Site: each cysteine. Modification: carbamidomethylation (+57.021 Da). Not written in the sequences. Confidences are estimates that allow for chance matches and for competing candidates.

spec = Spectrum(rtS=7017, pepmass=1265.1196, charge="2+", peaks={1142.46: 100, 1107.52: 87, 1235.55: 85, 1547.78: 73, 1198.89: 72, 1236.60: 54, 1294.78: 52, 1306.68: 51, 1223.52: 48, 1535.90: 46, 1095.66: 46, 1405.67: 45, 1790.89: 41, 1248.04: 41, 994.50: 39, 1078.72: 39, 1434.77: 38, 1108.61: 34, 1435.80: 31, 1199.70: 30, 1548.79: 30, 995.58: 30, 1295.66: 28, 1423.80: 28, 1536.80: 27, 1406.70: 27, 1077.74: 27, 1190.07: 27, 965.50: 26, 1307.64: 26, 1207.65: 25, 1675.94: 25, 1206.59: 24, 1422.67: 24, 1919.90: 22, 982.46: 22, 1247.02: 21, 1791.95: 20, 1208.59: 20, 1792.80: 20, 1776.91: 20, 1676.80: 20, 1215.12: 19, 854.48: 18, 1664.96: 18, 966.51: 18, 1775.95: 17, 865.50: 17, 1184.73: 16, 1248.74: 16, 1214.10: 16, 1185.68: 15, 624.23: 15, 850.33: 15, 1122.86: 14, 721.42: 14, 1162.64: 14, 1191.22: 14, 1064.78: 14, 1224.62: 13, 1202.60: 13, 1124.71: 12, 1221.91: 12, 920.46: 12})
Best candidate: LHDEEIQELQAQIQDQHVQID
Probability correct: 0.99
Competing matches: none in contention
PTMs: none; Error: +4.1 ppm; Explained intensity: 65%; Cleavages seen: 11 of 20; Neutral mass: 2528.225 Da; Cleavage: one end was not made by the enzyme; Order not fixed by the main ion series: L1-E5, I6-Q7, Q16-I20
Peak labels:
  624.23 b5
  721.42 y6-H2O
  854.48 y7
  865.50 b7
  965.50 y8-NH3
  982.46 y8
  994.50 b8
  995.58 b8 13C
  1095.66 y9
  1107.52 b9
  1108.61 b9 13C
  1198.89 b20 2+
  1206.59 y10-NH3
  1207.65 a10
  1223.52 y10
  1224.62 y10 13C
  1235.55 b10
  1236.60 b10 13C
  1294.78 y11
  1295.66 y11 13C
  1306.68 b11
  1307.64 b11 13C
  1422.67 y12
  1434.77 b12
  1435.80 b12 13C
  1535.90 y13
  1536.80 y13 13C
  1547.78 b13
  1548.79 b13 13C
  1664.96 y14
  1675.94 b14
  1676.80 b14 13C
  1775.95 y15-NH3
  1776.91 y15-NH3 13C
  1790.89 b15
  1791.95 b15 13C

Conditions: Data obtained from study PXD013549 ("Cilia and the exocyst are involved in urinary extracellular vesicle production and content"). Organism(s): Canis lupus familiaris. Experimental condition: strain: MDCK; material: extracellular vesicles from conditioned medium; medium: MEM with 5% exosome-depleted FBS; extract: ultracentrifugation pellet, tryptic digest. Digestion protease: trypsin. Instrument for these spectra: LTQ Orbitrap Elite. Low-resolution MS/MS; allow 0.5 m/z on fragment masses.